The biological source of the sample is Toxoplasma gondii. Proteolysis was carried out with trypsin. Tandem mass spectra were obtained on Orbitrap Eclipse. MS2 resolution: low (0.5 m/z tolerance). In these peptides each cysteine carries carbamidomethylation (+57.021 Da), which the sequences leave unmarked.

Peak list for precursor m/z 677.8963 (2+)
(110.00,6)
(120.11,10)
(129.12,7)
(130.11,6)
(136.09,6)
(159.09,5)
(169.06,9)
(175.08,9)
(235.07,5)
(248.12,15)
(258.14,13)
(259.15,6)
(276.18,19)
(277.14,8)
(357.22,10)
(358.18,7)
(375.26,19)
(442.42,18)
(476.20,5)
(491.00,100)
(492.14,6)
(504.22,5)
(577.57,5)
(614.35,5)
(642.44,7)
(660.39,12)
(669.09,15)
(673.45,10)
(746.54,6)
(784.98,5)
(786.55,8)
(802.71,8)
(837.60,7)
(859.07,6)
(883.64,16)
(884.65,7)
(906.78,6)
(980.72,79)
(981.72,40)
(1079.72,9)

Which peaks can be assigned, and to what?
175.08 is y1 +R, 673.45 is y6, 786.55 is y7 +L, 883.64 is y8 +P, 442.42 is y8^2, 980.72 is y9 +P, 491.00 is y9^2, 1079.72 is y10 +V, 276.18 is b2 +QF, 375.26 is b3 +V, 258.14 is b2-H2O, 357.22 is b3-H2O, 248.12 is a2, 669.09 is p-H2O^2, 120.11 is immonium F, 884.65 is y8 M+1, 981.72 is y9 M+1

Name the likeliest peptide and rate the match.
QFVPPLGSLQLR [very strong]

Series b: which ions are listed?
b2 and b3.

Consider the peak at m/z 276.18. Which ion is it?
It is b2 at m/z 276.18: the first 2 residues (QF), charge 1+.